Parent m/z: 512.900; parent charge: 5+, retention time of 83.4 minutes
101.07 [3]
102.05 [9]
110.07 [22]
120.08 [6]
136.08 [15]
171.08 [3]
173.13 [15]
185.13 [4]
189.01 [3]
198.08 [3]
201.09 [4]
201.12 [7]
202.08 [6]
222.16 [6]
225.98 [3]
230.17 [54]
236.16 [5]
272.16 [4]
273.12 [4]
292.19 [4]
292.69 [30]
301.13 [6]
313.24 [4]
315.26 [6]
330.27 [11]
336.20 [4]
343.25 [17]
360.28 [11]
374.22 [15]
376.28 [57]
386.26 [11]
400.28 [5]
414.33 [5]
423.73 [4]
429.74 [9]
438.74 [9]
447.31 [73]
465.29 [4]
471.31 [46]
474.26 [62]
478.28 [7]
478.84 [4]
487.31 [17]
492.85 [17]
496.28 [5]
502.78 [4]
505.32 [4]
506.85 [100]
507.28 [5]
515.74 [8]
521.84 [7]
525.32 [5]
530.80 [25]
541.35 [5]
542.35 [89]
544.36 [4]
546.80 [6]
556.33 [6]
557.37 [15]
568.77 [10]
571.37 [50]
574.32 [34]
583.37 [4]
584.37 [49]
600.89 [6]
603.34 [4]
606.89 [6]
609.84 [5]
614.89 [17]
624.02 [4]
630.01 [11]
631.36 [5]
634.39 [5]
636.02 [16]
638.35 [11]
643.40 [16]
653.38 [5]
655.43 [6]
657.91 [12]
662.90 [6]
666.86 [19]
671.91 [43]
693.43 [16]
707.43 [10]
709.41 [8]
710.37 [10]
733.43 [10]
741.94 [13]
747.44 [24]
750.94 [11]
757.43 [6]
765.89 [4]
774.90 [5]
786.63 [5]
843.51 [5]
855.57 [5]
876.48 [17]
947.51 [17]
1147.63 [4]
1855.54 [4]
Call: (tmt)-LQALK(tmt)ESGGASLAEYHAK(tmt) (near certain)
Modified residues: a TMT 6/10/11-plex tag on the N-terminus, a TMT 6/10/11-plex tag on K5 and a TMT 6/10/11-plex tag on K18
Calculated monoisotopic mass: 2559.4629 Da
Cleavages seen: 17 of 17
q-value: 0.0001
From protein: Apolipoprotein A-I (APOA1, A0ABI7YH13)
Precursor neutral mass: 2559.464 Da
Order not shown by the fragments: none
Assigned peaks: {"imm(Q)": 101.07, "imm(E)": 102.05, "imm(H)": 110.07, "imm(Y)": 136.08, "internal SL-CO": 173.13, "internal AL": 185.13, "internal AE": 201.09, "internal SL": 201.12, "internal SGG": 202.08, "whole tag": 230.17, "internal ASL": 272.16, "internal SGGA": 273.12, "y(3)(2+)": 292.69, "internal YH": 301.13, "a(1)": 315.26, "b(1)": 343.25, "y(4)(2+)": 374.22, "y(1)": 376.28, "y(5)-H2O(2+)": 429.74, "y(5)(2+)": 438.74, "y(2)": 447.31, "b(2)": 471.31, "y(6)(2+)": 474.26, "internal K(tmt)E": 487.31, "b(5)(2+)": 506.85, "b(3)-NH3": 525.32, "y(7)(2+)": 530.80, "b(3)": 542.35, "b(6)(2+)": 571.37, "y(8)(2+)": 574.32, "y(3)": 584.37, "y(9)(2+)": 609.84, "b(7)(2+)": 614.89, "internal K(tmt)ESG": 631.36, "b(8)-H2O(2+)": 634.39, "y(14)(3+)": 636.02, "y(10)(2+)": 638.35, "b(8)(2+)": 643.40, "b(4)": 655.43, "b(9)-H2O(2+)": 662.90, "y(11)(2+)": 666.86, "b(9)(2+)": 671.91, "b(10)(2+)": 707.43, "y(12)(2+)": 710.37, "b(11)-H2O(2+)": 741.94, "y(4)": 747.44, "b(11)(2+)": 750.94, "y(13)-H2O(2+)": 765.89, "y(13)(2+)": 774.90, "y(5)": 876.48, "y(6)": 947.51, "y(8)": 1147.63}

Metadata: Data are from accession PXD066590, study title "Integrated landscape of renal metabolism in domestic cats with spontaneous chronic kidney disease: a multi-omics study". Sample organism: Felis catus. Conditions of this sample: material: kidney medulla. Peptides were generated by digestion with trypsin. The instrument used was Orbitrap Fusion Lumos.